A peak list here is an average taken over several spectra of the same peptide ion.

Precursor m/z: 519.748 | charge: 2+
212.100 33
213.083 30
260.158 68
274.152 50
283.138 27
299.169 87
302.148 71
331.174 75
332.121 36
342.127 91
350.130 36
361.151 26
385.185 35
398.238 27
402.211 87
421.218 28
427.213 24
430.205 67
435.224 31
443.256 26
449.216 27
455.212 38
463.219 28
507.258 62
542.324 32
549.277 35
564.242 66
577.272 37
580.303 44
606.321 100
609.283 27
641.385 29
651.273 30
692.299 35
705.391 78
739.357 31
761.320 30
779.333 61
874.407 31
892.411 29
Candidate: AGPGFFDSLQ - secure
Formula: C48H67N11O15 | Calculated monoisotopic mass: 1037.4818 Da | Share of listed intensity explained: 48% | Residues whose order the peaks leave open: A1-G4
What each peak is:
y2+	260.158
y5+	609.283
b4+	283.138
b5+	430.205
b6+	577.272
b7+	692.299
b8+	779.333
b9+	892.411
b8-H2O+	761.320
b9-H2O+	874.407
a5+	402.211
a6+	549.277
internal GPG	212.100
internal PGF	302.148
internal FDS-H2O	332.121
internal FDS	350.130
internal PGFF	449.216
internal FDSL	463.219
internal PGFFD	564.242
internal PGFFDS	651.273

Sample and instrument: The origin of the sample is Zea mays. The data were collected using CID fragmentation.